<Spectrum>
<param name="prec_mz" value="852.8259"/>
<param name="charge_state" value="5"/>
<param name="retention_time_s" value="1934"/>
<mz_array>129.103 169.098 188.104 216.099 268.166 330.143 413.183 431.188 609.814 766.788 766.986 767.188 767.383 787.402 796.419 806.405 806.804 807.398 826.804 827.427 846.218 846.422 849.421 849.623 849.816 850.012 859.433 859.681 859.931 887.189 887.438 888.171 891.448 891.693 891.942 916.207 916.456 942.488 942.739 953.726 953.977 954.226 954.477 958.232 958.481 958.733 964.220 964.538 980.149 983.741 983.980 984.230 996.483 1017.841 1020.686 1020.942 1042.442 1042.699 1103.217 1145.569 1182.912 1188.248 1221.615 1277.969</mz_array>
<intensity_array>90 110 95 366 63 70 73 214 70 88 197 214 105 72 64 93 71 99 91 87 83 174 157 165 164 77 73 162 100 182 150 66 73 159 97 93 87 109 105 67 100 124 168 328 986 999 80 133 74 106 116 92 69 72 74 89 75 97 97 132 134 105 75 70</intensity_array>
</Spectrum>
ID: NTNTPAVQGAGQALDQFKWEIANGM[Oxidation]GVQLGGDRTSRENGR
ID confidence: uncertain, 60%
Not ruled out: something unlisted [uncertain, 40%]
Measured neutral mass: 4259.093 Da
Fragment assignments:
| m/z | ion |
|---|---|
| 188.104 | a2 |
| 216.099 | b2 |
| 268.166 | internal-PAV |
| 330.143 | b3 |
| 413.183 | b4-18 |
| 431.188 | b4 |
| 849.421 | parent-17^5 |
| 849.623 | parent-17^5 isotope |
| 954.477 | b10 |
| 958.481 | y8-17 |
| 1145.569 | y32^3 |
| 1188.248 | y33^3 |

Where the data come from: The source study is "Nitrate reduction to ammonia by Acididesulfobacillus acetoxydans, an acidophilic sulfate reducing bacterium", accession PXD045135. Source species: Acididesulfobacillus acetoxydans. The sample: strain: DSM 29876; material: cells; medium: anoxic basal medium with glycerol and yeast extract; time: mid-exponential phase; treatment: sulfate as electron acceptor (20 mM sulfate). The digesting enzyme was trypsin. Which instrument and fragmentation? Orbitrap Exploris 480 and HCD.